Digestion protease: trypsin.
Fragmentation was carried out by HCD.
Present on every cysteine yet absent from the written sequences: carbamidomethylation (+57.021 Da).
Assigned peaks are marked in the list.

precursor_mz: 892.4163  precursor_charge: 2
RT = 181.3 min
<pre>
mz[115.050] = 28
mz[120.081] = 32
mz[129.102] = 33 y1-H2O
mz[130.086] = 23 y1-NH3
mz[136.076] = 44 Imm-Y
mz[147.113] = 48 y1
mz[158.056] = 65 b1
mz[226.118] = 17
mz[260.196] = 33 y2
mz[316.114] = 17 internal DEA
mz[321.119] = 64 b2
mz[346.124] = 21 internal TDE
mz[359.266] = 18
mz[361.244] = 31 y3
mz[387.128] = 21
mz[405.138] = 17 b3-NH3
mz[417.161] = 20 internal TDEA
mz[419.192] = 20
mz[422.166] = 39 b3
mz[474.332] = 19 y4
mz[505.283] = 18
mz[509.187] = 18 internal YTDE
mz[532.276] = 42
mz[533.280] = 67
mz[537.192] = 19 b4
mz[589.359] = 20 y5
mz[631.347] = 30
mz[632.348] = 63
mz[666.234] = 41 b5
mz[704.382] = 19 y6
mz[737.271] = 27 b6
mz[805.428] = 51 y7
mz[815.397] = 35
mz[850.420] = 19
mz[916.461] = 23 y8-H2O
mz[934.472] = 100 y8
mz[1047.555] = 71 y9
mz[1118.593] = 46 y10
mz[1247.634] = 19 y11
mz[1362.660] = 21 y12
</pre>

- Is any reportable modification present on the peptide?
  Yes: carbamylation on the N-terminus.

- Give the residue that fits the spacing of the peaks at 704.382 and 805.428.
  Gap of 101.046 observed, consistent with residue mass 101.048 for threonine (T).

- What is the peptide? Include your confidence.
  [+43.0058]-NYTDEAIETDDLTIK
Estimated probability: 0.99
Other candidates: none found

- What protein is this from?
  Proteasome subunit alpha type-7 (PSMA7, O14818), residues 175 to 189.

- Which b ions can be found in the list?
  b1, b2, b3, b4, b5 and b6.